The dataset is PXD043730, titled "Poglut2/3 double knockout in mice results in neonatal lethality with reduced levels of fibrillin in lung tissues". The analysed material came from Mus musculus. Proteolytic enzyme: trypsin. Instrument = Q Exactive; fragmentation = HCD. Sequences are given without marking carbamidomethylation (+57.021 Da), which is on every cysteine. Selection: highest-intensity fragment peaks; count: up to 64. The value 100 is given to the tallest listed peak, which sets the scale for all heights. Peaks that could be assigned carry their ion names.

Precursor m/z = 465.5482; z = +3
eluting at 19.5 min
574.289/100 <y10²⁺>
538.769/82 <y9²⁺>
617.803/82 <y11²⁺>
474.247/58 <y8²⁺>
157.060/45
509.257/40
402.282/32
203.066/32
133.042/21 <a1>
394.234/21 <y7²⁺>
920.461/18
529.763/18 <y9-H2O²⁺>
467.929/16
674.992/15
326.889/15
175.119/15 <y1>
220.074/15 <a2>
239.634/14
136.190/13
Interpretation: CSAECGTGIQRR
Match probability: 0.99
Close rivals: -
Mods: only the fixed ones | Theoretical neutral mass: 1393.6191 Da | Bond coverage: 6 of 11 | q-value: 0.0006 | Protein match: ADAMTS-like protein 4 (Adamtsl4, Q80T21) | Protein positions: 818-829 | Organism: Mus musculus | Stretches of unproven order: G6-R11